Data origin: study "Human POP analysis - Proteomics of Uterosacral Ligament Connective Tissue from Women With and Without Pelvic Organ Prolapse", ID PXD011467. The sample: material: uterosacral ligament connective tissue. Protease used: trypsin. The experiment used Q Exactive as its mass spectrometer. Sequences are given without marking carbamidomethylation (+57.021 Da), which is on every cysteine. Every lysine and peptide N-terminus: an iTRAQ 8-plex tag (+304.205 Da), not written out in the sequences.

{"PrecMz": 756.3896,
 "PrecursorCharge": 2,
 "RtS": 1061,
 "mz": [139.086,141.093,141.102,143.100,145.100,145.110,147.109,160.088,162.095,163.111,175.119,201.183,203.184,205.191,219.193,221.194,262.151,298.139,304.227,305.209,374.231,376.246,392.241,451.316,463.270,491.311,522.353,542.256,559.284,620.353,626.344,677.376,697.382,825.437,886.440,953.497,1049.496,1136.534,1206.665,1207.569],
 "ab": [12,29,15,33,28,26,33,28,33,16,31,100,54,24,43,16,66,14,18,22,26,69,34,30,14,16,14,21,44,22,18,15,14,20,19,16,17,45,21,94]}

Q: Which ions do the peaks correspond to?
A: y1 (175.12); y2 (262.15); internal PAE (298.14); b1 (376.25); y5-NH3 (542.26); y5 (559.28); b3 (626.34); b4 (697.38); b5 (825.44); y8 (886.44); b6 (953.50); y9 (1049.50); y10 (1136.53)

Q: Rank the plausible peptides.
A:
- ASYAQQPAESR (very high)

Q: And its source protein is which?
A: Basement membrane-specific heparan sulfate proteoglycan core protein (HSPG2, P98160), residues 1091 to 1101.

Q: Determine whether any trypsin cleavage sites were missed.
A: Missed cleavages: none.

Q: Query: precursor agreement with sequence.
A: The calculated m/z equals 756.3914; accordingly, the error equals -2.4 ppm.